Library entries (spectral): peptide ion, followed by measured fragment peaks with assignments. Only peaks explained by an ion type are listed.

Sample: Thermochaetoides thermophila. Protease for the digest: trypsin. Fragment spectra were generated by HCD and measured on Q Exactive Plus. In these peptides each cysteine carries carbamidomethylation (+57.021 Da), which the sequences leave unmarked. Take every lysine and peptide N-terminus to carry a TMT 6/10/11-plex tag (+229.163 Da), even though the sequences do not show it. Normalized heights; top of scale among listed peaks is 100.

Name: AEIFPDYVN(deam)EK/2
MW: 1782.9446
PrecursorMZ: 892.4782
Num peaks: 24
120.0801 14 immonium F
136.0750 9 immonium Y
230.1694 100 tag ion
273.2111 8 a1
301.2060 14 b1
376.2743 41 y1
402.2538 12 a2
430.2486 53 b2
487.3044 6 y2-H2O
505.3168 87 y2
515.3394 12 a3
543.3323 41 b3
620.3443 35 y3
690.4008 54 b4
719.4117 6 y4
882.4792 25 y5
883.9637 8 p-NH3(2+)
902.4825 35 b6
1065.5438 12 b7
1094.5571 35 y7
1164.6067 10 b8
1223.6110 15 y8-H2O
1241.6287 18 y8
1279.6385 24 b9
Confidence: near certain, 99%

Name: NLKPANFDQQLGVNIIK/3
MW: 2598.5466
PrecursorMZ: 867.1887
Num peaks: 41
120.0805 9 immonium F
230.1696 59 tag ion
344.2129 11 b1
376.2747 59 y1
407.7797 22 b3(2+)
457.2952 8 b2
489.3585 48 y2
491.8256 4 b5(2+)
548.8453 19 b6(2+)
602.4433 21 y3
622.3784 9 b7(2+)
671.3830 5 b8-NH3(2+)
679.8942 90 b8(2+)
699.4566 5 y4-NH3
716.4856 62 y4
735.4113 6 b9-NH3(2+)
743.9241 51 b9(2+)
752.4377 24 y11(2+)
786.5564 5 a3
799.4420 9 b10-NH3(2+)
807.9524 100 b10(2+)
814.5536 32 b3
855.9827 7 b11-NH3(2+)
856.4915 8 b11-NH3(2+) M+1
861.1796 9 p-H2O(3+)
861.5137 30 p-NH3(3+)
864.4944 39 b11(2+)
872.5750 85 y6
884.4988 8 b12-NH3(2+)
884.9925 11 y14-NH3(2+)
893.0045 52 b12(2+)
942.5400 20 b13(2+)
985.6578 30 y7
991.0505 5 b14-NH3(2+)
999.5626 18 b14(2+)
1056.1052 7 b15(2+)
1056.6027 11 b15(2+) M+1
1096.6862 10 b6
1224.7446 7 y9-NH3
1241.7723 9 y9
1358.7908 7 b8
Confidence: near certain, 99%